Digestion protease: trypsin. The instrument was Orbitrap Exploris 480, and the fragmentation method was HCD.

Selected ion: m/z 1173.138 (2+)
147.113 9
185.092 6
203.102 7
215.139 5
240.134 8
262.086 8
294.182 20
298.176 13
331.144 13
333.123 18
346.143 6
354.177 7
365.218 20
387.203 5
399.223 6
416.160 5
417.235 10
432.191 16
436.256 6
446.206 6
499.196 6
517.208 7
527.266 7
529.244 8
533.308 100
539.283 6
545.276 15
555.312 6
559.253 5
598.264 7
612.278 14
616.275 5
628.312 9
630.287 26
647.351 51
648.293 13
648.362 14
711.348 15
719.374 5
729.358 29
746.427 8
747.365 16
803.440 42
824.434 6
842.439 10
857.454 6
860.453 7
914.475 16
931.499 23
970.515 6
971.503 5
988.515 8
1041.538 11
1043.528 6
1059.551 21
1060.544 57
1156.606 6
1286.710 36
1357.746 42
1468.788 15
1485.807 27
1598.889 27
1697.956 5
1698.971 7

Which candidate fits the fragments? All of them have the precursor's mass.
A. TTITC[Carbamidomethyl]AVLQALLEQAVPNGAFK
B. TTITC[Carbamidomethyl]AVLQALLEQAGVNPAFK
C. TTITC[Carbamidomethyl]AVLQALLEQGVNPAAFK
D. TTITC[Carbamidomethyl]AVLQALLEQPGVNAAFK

The answer is C. In terms of matched b and y ions, the counts are 18 for A, 18 for B, 21 for C and 19 for D.

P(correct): 90%
Peak annotations:
- 147.113: y(1)
- 185.092: b(2)-H2O
- 203.102: b(2)
- 215.139: TI internal
- 240.134: PAA internal
- 262.086: TC[Carbamidomethyl] internal
- 294.182: y(2)
- 298.176: b(3)-H2O
- 331.144: C[Carbamidomethyl]AV internal
- 333.123: TC[Carbamidomethyl]A internal
- 354.177: NPAA internal
- 365.218: y(3)
- 387.203: PAAF internal
- 399.223: b(4)-H2O
- 417.235: b(4)
- 432.191: TC[Carbamidomethyl]AV internal
- 436.256: y(4)
- 446.206: ITC[Carbamidomethyl]A internal
- 533.308: y(5)
- 559.253: b(5)-H2O
- 630.287: b(6)-H2O
- 647.351: y(6)
- 719.374: a(7)
- 729.358: b(7)-H2O
- 746.427: y(7)
- 747.365: b(7)
- 803.440: y(8)
- 842.439: b(8)-H2O
- 860.453: b(8)
- 914.475: y(9)-NH3
- 931.499: y(9)
- 988.515: b(9)
- 1041.538: b(10)-H2O
- 1059.551: b(10)
- 1060.544: y(10)
- 1156.606: y(11)-NH3
- 1286.710: y(12)
- 1357.746: y(13)
- 1468.788: y(14)-NH3
- 1485.807: y(14)
- 1598.889: y(15)
- 1697.956: y(16)
- 1698.971: y(16) isotope